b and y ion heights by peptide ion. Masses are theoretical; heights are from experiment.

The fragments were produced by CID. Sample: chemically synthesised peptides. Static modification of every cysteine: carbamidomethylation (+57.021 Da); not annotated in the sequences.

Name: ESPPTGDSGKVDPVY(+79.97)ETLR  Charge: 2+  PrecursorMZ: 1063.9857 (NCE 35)
{389.25, 2.0%} y3
{512.24, 2.0%} b5
{518.29, 2.0%} y4
{634.29, 4.0%} b13^2+
{678.83, 2.0%} y11^2+
{684.28, 4.0%} b7
{722.35, 14.0%} y12^2+
{761.32, 4.0%} y5
{771.32, 2.0%} b8
{779.86, 2.0%} y13^2+
{805.34, 2.0%} b15^2+
{808.37, 4.0%} y14^2+
{828.34, 2.0%} b9
{858.90, 3.0%} y15^2+
{860.39, 2.0%} y6
{869.86, 1.0%} b16^2+
{907.42, 22.0%} y16^2+
{920.39, 4.0%} b17^2+
{955.95, 100.0%} y17^2+
{956.43, 4.0%} b10
{957.44, 69.0%} y7
{976.93, 1.0%} b18^2+
{999.46, 18.0%} y18^2+
{1055.50, 7.0%} b11
{1072.47, 14.0%} y8
{1170.53, 14.0%} b12
{1171.54, 10.0%} y9
{1267.58, 1.0%} b13
{1299.63, 2.0%} y10
{1356.66, 4.0%} y11
{1366.65, 2.0%} b14
{1443.69, 17.0%} y12
{1558.71, 2.0%} y13
{1615.74, 1.0%} y14
{1952.85, 1.0%} b18

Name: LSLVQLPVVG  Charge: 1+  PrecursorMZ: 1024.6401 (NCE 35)
{371.23, 4.0%} y4
{484.31, 4.0%} y5
{541.33, 7.0%} b5
{612.37, 5.0%} y6
{654.42, 54.0%} b6
{711.44, 1.0%} y7
{751.47, 6.0%} b7
{824.52, 6.0%} y8
{850.54, 20.0%} b8
{911.56, 3.0%} y9
{949.61, 100.0%} b9

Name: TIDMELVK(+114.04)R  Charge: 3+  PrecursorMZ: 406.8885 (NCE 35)
{175.12, 4.0%} y1
{215.14, 19.0%} b2
{258.67, 5.0%} y3^2+
{315.21, 6.0%} y4^2+
{330.17, 2.0%} b3
{379.73, 4.0%} y5^2+
{417.26, 20.0%} y2
{445.25, 5.0%} y6^2+
{461.21, 6.0%} b4
{502.76, 100.0%} y7^2+
{516.33, 13.0%} y3
{559.31, 7.0%} y8^2+
{590.25, 5.0%} b5
{629.41, 5.0%} y4
{703.33, 6.0%} b6
{758.45, 4.0%} y5

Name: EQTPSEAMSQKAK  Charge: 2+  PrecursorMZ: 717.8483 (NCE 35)
{218.15, 2.0%} y2
{258.11, 5.0%} b2
{346.24, 3.0%} y3
{359.16, 15.0%} b3
{456.21, 2.0%} b4
{474.30, 4.0%} y4
{490.25, 2.0%} y9^2+
{538.77, 55.0%} y10^2+
{561.34, 17.0%} y5
{589.30, 56.0%} y11^2+
{609.28, 14.0%} b11^2+
{644.80, 13.0%} b12^2+
{653.33, 14.0%} y12^2+
{672.28, 4.0%} b6
{692.38, 17.0%} y6
{743.32, 1.0%} b7
{763.41, 25.0%} y7
{874.36, 3.0%} b8
{892.46, 7.0%} y8
{961.39, 1.0%} b9
{979.49, 8.0%} y9
{1076.54, 100.0%} y10
{1089.45, 2.0%} b10
{1177.59, 20.0%} y11
{1217.55, 2.0%} b11
{1288.58, 5.0%} b12

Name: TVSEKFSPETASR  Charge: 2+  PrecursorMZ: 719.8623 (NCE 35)
{288.16, 2.0%} b3
{333.19, 1.0%} y3
{417.20, 6.0%} b4
{434.24, 10.0%} y4
{503.25, 2.0%} b9^2+
{511.77, 16.0%} y9^2+
{545.29, 7.0%} b5
{563.28, 2.0%} y5
{576.29, 5.0%} y10^2+
{619.80, 54.0%} y11^2+
{660.33, 44.0%} y6
{669.34, 4.0%} y12^2+
{692.36, 24.0%} b6
{747.36, 68.0%} y7
{779.39, 12.0%} b7
{876.45, 2.0%} b8
{894.43, 100.0%} y8
{1005.49, 4.0%} b9
{1022.53, 18.0%} y9
{1151.57, 3.0%} y10
{1238.60, 10.0%} y11